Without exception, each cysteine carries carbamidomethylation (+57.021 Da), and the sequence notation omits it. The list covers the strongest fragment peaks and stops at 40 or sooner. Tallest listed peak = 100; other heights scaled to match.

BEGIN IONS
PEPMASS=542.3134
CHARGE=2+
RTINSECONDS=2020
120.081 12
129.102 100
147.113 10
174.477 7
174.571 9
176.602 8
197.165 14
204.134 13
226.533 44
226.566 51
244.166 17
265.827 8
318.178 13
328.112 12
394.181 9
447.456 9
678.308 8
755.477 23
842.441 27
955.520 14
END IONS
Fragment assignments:
147.113	y1 +K
204.134	y2 +G
318.178	y3 +N
842.441	y7
955.520	y8 +I
129.102	y1-H2O
120.081	imm(F)
Possible sequences:
1. KIYTFLNGK [99%]
Theoretical neutral mass: 1082.6124 Da; Precursor mass error: -0.2 ppm; Cleavages seen: 5 of 8; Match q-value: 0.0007; Protein match: NADH dehydrogenase subunit 5 C-terminal domain-containing protein (DAEQUDRAFT_641414, A0A165KDX4); Order taken from the database: Y3-L6

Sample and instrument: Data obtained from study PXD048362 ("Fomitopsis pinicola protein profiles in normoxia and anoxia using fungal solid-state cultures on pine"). Taxonomy: Fomitopsis pinicola. Digestion was done with trypsin. MS/MS acquired on Orbitrap Exploris 480.